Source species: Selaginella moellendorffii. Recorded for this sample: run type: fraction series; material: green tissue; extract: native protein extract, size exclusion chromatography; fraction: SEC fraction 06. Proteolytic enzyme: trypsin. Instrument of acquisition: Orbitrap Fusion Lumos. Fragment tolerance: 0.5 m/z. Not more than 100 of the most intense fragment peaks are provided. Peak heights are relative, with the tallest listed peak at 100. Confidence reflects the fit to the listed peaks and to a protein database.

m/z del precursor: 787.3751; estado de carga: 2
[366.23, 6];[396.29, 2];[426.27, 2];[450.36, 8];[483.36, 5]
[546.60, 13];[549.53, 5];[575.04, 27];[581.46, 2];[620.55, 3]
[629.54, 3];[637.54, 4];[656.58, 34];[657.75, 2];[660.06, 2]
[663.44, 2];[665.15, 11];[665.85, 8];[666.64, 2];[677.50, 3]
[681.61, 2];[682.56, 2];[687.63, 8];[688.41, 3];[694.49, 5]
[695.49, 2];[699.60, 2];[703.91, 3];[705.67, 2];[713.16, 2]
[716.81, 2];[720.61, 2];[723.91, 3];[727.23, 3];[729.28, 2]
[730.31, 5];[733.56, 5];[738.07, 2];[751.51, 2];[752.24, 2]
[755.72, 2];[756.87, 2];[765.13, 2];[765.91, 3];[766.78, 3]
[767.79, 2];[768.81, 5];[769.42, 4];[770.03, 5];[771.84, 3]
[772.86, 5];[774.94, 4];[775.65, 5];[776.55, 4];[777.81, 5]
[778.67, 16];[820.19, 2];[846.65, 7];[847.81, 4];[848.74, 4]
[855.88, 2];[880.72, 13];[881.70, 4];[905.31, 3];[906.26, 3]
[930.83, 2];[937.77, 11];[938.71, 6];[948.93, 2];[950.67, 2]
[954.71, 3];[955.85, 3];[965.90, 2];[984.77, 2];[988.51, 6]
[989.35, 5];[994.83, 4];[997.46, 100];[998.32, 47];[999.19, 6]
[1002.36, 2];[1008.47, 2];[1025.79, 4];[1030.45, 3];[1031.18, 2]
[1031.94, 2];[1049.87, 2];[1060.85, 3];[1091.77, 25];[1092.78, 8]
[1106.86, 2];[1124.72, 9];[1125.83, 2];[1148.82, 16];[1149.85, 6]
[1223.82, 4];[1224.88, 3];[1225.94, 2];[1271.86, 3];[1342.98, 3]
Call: DFYGPGGPYAVFAGR
Confidence in the match: very high, 99%
Error: -0.3 ppm; Share of listed intensity explained: 38%; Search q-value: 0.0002; Neutral mass: 1572.736 Da
Peak identities:
450.36 → y(4)
549.53 → y(5) +V
620.55 → y(6) +A
880.72 → y(8) +PY
937.77 → y(9) +G
994.83 → y(10) +G
1091.77 → y(11) +P
546.60 → y(11)++
1148.82 → y(12) +G
575.04 → y(12)++
656.58 → y(13)++ +Y
483.36 → b(4)
637.54 → b(6) +PG
694.49 → b(7) +G
954.71 → b(9) +PY
1124.72 → b(11) +AV
1271.86 → b(12) +F
778.67 → prec-H2O++
695.49 → b(7) M+1
881.70 → y(8) M+1
938.71 → y(9) M+1
1092.78 → y(11) M+1
1125.83 → b(11) M+1
1149.85 → y(12) M+1